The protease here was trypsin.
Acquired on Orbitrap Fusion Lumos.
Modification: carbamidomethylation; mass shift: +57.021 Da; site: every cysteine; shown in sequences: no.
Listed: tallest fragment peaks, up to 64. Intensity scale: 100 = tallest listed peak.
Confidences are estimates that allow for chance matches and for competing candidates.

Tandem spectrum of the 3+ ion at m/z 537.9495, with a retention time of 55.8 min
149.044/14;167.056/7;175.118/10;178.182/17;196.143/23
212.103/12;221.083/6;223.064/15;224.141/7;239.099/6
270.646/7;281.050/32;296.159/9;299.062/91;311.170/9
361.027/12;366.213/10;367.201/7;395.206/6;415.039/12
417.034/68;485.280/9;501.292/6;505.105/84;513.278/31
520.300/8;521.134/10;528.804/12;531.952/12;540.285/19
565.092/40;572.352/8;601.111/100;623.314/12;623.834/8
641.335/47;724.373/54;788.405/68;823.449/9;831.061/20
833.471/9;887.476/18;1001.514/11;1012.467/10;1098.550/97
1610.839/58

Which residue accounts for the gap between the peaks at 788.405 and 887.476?
The spacing of 99.071 matches valine (V), whose residue mass is 99.068.

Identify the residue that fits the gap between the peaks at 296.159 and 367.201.
The match is alanine (A): gap 71.042, residue mass 71.037.

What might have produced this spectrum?
[Gln->pyro-Glu]-QLAAFPNVFTHVER
Estimated probability: 0.99
Other possibilities: none in contention

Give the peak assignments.
y1: 175.12
y4²⁺: 270.65
b3: 296.16
int. PNV: 311.17
b4: 367.20
parent-H2O³⁺: 531.95
y4: 540.29
y10²⁺: 623.31
y5: 641.34
y6: 788.41
y7: 887.48
y8: 1001.51
y9: 1098.55